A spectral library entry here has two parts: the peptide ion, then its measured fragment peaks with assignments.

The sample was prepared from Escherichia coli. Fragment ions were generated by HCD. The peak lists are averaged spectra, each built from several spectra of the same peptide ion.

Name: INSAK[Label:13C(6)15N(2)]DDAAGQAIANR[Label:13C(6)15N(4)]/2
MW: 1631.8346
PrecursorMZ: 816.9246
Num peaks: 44
90.095 55
92.563 5
92.565 5
101.071 8 imm(Q)
110.072 20
129.102 16
137.116 100
159.077 3 int(SA)
167.055 5
167.093 7
167.103 6
175.119 8
183.113 18
200.139 9 a2
202.082 21 int(NS)
208.153 11 int(AK[Label:13C(6)15N(2)])
211.107 15 b2-NH3
228.134 44 b2
239.094 4
252.143 5 int(K[Label:13C(6)15N(2)]D)
254.150 4
273.119 9 int(NSA)
285.009 5
297.155 33 b3-H2O
299.061 12
315.166 29 b3
341.181 7
355.069 4
392.202 6
483.290 12 y4
554.329 23 y5
596.275 4
624.327 13 y12(2+)
631.390 4
682.385 8 y6
703.358 7 y14(2+)
739.409 55 y7
810.444 52 y8
881.483 73 y9
996.509 63 y10
1111.536 94 y11
1247.642 31 y12
1318.682 11 y13
1405.713 11 y14
Certainty: confident

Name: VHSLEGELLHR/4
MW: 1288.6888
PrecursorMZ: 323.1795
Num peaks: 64
102.055 100 imm(E)
104.053 7
110.072 94 imm(H)
112.087 7 imm(R-NH3)
120.081 28
129.102 30
130.050 28
130.086 22
136.076 30
141.066 21
141.102 7
147.113 30
155.117 15
156.077 14
157.133 25
158.092 7 y1-NH3
159.077 28
169.061 13
173.128 13
175.119 100 y1
183.113 17
197.128 40
199.180 18
201.123 17
204.133 7
205.132 25
205.987 7
215.138 15
217.082 7
217.107 9
220.107 16
225.098 24
226.893 25
233.982 33
236.877 20
237.134 75 b2
246.156 15
250.897 31
252.871 25
254.888 25
269.676 16 y4(2+)
274.186 29
276.868 48
276.897 16
278.888 48
280.867 17
287.121 15
288.202 8
294.884 39
298.102 8
306.120 14
306.154 26 b3-H2O
312.178 75 y2
324.805 28
350.216 9
362.707 14 y6(2+)
385.215 16
401.285 7
403.229 21
408.233 7 y3-NH3
419.236 15 b4-H2O
425.262 61 y3
437.249 7 b4
538.342 27 y4
Certainty: confident

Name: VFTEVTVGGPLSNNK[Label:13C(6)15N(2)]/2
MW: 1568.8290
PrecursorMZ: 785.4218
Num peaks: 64
90.095 37
101.071 14
102.055 12 imm(E)
104.053 9
110.071 40
115.087 7
120.081 100 imm(F)
129.102 31
136.076 38
137.103 8
137.116 42 y1-H2O
140.070 10
155.081 13 int(GP)
155.127 11 y1
159.091 9
167.092 9
169.133 7
171.113 7
173.128 12
175.119 12
183.113 15
183.149 16 int(PL-CO)
185.092 10
185.127 14
187.144 9
197.128 10
199.180 7
203.102 18 int(TE-CO)
211.144 7 int(PL)
212.103 17 int(GGP)
213.087 16 int(TE-H2O)
219.149 53 a2
221.128 7 int(FT-CO)
223.155 8
227.175 7
229.118 10 int(EV)
231.097 42 int(TE)
231.112 21 int(FT-H2O)
247.144 33 b2
249.123 13 int(FT)
252.143 7 y2-NH3
269.170 14 y2
282.180 8
297.191 11
298.176 7 int(PLS)
312.155 14
325.186 8 int(GGPL)
330.181 21 b3-H2O
348.191 14 b3
360.155 16 int(FTE-H2O)
378.164 9 int(FTE)
383.212 17 y3
395.190 7
413.201 9
453.217 7 y4-NH3
459.224 13 b4-H2O
470.244 33 y4
663.354 10 y6-NH3
680.382 19 y6
737.403 17 y7
777.397 8 y8-NH3
794.424 41 y8
893.491 13 y9
994.539 17 y10
Certainty: confident